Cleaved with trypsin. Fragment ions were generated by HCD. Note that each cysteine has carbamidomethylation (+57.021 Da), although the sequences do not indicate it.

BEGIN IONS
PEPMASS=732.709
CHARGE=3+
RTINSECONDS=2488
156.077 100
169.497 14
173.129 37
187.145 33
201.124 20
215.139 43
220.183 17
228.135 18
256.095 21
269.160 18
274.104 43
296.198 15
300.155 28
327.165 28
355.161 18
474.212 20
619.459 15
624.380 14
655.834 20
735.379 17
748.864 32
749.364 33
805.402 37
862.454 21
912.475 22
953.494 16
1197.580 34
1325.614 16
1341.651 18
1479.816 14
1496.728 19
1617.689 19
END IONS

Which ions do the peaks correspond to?
156.077 is y1, 269.160 is y2, 624.380 is y5, 953.494 is y8, 1197.580 is y10, 655.834 is y11 2+, 1496.728 is y13, 748.864 is y13 2+, 805.402 is y14 2+, 912.475 is y16 2+, 274.104 is b3, 474.212 is b5, 256.095 is b3-H2O, 355.161 is b4-H2O, 173.129 is internal TV-CO, 187.145 is internal TL-CO, 201.124 is internal TV, 215.139 is internal TL, 228.135 is internal NI, 300.155 is internal IGE, 749.364 is y13 2+ iso1

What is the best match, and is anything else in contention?
GDTVTLIGEIDEDVDKNILH (99%)

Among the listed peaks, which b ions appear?
b3 and b5.